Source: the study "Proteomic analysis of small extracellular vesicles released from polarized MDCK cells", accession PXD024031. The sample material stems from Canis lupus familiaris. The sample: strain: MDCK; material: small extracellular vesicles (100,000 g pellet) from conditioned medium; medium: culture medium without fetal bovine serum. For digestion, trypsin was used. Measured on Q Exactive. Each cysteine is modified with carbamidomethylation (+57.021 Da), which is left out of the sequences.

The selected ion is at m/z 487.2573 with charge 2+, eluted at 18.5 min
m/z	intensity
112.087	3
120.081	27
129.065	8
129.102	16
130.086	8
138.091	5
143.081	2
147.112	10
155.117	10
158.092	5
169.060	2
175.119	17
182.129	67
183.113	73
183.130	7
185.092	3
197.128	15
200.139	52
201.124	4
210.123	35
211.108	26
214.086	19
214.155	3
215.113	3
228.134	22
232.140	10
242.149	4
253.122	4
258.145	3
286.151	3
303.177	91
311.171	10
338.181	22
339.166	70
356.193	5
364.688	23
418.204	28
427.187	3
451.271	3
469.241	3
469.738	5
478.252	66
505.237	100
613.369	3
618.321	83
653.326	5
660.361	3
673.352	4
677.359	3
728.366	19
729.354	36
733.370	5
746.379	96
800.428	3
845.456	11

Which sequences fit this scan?
1) QVQLSDAGR | firm

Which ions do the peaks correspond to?
y1 (175.12); y2 (232.14); y3 (303.18); y4 (418.20); y5 (505.24); y5++ (253.12); y6 (618.32); y7 (746.38); y8 (845.46); b2 (228.13); b3 (356.19); y1-NH3 (158.09); y2-NH3 (215.11); y3-NH3 (286.15); y7-H2O (728.37); y7-NH3 (729.35); y7-H2O++ (364.69); b2-H2O (210.12); b2-NH3 (211.11); b3-H2O (338.18); b3-NH3 (339.17); b4-H2O (451.27); b6-H2O (653.33); a2 (200.14); precursor-H2O++ (478.25); int(AG) (129.07); int(LS-H2O) (183.11); int(LS) (201.12); int(QL-CO) (214.16); int(QL) (242.15); Imm-R-NH3 (112.09)

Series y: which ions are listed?
y1, y2, y3, y4, y5, y6, y7 and y8.

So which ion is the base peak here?
The ion observed at m/z 505.237 is y5. It represents the last 5 residues (SDAGR), charge 1+.

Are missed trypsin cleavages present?
None present.